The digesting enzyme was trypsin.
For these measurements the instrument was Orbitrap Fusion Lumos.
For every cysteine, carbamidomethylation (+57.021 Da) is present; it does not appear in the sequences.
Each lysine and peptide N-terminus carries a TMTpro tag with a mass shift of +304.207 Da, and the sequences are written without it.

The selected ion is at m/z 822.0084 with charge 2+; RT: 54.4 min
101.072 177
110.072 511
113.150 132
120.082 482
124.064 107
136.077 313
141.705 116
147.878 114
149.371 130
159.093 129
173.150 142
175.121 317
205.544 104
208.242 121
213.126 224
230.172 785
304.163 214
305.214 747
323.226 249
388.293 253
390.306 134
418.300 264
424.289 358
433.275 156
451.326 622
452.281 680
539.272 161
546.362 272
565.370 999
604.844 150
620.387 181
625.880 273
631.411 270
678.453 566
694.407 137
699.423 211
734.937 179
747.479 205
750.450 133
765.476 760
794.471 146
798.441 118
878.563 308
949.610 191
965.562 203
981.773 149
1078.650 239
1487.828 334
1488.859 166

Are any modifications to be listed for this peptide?
No modifications to list.

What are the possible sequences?
* FLLSLAENK | 0.99

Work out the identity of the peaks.
y1 = 451.326 | y3 = 694.407 | y6 = 965.562 | b1 = 452.281 | b2 = 565.370 | b3 = 678.453 | b4 = 765.476 | b5 = 878.563 | b6 = 949.610 | b7 = 1078.650 | b4-H2O = 747.479 | a1 = 424.289 | immonium F = 120.082 | tag ion = 305.214

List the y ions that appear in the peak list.
y1, y3 and y6.